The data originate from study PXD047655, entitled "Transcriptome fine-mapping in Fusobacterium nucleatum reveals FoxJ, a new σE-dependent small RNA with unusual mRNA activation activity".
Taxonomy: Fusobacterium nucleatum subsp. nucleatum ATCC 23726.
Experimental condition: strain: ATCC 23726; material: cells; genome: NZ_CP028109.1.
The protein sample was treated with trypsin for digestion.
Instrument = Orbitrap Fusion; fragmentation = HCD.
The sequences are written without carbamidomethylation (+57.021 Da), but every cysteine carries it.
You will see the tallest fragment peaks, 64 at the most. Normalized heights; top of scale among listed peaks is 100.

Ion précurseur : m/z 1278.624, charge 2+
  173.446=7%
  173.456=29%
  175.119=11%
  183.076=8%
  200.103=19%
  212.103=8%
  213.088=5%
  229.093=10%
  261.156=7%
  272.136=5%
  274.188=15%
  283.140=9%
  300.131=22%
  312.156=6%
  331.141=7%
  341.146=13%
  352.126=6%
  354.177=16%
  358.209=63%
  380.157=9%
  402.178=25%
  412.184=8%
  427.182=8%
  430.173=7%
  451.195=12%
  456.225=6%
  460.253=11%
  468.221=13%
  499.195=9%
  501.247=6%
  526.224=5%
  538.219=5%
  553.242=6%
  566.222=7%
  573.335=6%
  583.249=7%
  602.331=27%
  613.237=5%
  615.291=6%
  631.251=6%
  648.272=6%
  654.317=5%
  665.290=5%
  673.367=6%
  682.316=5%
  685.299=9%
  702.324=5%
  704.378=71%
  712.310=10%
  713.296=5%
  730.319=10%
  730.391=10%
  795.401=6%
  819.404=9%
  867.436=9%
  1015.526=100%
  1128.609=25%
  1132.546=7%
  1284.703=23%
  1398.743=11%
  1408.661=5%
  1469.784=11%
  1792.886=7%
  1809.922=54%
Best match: GGNAFNSVPNEANGVIPVDMLGEVR
Chance of being right: 99%
Explained intensity: 54%
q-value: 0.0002
Protein: Putative dipeptidase (pepD2, D5RFX7)
Species: Fusobacterium nucleatum
What each peak is:
  173.446=7% unassigned
  173.456=29% unassigned
  175.119=11% y1
  183.076=8% unassigned
  200.103=19% unassigned
  212.103=8% PN internal
  213.088=5% unassigned
  229.093=10% b3
  261.156=7% unassigned
  272.136=5% a4
  274.188=15% y2
  283.140=9% unassigned
  300.131=22% b4
  312.156=6% PVD internal
  331.141=7% unassigned
  341.146=13% PNE internal
  352.126=6% unassigned
  354.177=16% unassigned
  358.209=63% unassigned
  380.157=9% unassigned
  402.178=25% unassigned
  412.184=8% PNEA internal
  427.182=8% unassigned
  430.173=7% b5-NH3
  451.195=12% unassigned
  456.225=6% unassigned
  460.253=11% y4
  468.221=13% unassigned
  499.195=9% unassigned
  501.247=6% unassigned
  526.224=5% PNEAN internal
  538.219=5% unassigned
  553.242=6% unassigned
  566.222=7% unassigned
  573.335=6% y5
  583.249=7% PNEANG internal
  602.331=27% unassigned
  613.237=5% unassigned
  615.291=6% unassigned
  631.251=6% b7-NH3
  648.272=6% b7
  654.317=5% unassigned
  665.290=5% unassigned
  673.367=6% unassigned
  682.316=5% unassigned
  685.299=9% unassigned
  702.324=5% unassigned
  704.378=71% y6
  712.310=10% unassigned
  713.296=5% unassigned
  730.319=10% b8-NH3
  730.391=10% unassigned
  795.401=6% unassigned
  819.404=9% y7
  867.436=9% unassigned
  1015.526=100% y9
  1128.609=25% y10
  1132.546=7% unassigned
  1284.703=23% y12
  1398.743=11% y13
  1408.661=5% unassigned
  1469.784=11% y14
  1792.886=7% y17-NH3
  1809.922=54% y17